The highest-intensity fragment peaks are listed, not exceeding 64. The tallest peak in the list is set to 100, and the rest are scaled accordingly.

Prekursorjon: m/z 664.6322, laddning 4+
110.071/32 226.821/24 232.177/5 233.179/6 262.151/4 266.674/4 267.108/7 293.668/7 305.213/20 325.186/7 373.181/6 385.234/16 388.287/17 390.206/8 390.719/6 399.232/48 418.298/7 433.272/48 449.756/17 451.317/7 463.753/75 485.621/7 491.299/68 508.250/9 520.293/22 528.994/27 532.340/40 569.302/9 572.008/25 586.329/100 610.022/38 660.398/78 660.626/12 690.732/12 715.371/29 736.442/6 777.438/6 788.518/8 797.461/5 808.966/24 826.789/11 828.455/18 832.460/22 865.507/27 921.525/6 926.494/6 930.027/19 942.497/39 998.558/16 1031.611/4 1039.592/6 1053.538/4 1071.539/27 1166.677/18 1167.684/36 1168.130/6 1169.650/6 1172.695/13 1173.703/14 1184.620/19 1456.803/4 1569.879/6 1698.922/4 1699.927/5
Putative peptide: [TMTpro]-QVQHELK[TMTpro]LENIEPVQSR [high, 99%]
PTMs: a TMTpro tag on the N-terminus and a TMTpro tag on K7; Molecular formula: C104[13C]14H197N29[15N]4O35; Calculated mass: 2654.5001 Da; Precursor mass error: -0.2 ppm; Intensity explained: 77%; Bonds covered: 14 of 16; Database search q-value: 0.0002; Observed mass: 2654.500 Da; Order not shown by the fragments: P13-V14, S16-R17
Ion assignments: 110.071 is Imm-H, 262.151 is y2, 267.108 is internal HE, 293.668 is y5^2+, 305.213 is whole tag, 325.186 is internal PVQ, 373.181 is y3-17, 390.206 is y3, 390.719 is b4-17^2+, 399.232 is b4^2+, 433.272 is b1, 463.753 is b5^2+, 491.299 is b7^3+, 508.250 is internal QHEL, 520.293 is b6^2+, 528.994 is b8^3+, 532.340 is b2, 569.302 is y5-17, 572.008 is b9^3+, 586.329 is y5, 610.022 is b10^3+, 660.398 is b3, 690.732 is b12^3+, 715.371 is y6, 736.442 is b7^2+, 788.518 is internal ELK[TMTpro]L, 797.461 is b4, 808.966 is y11^2+, 828.455 is y7, 865.507 is y12^2+, 926.494 is b5, 930.027 is y13^2+, 942.497 is y8, 998.558 is y14^2+, 1039.592 is b6, 1053.538 is y9-18, 1071.539 is y9, 1184.620 is y10

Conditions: The protease here was trypsin. Data were collected on Orbitrap Fusion Lumos.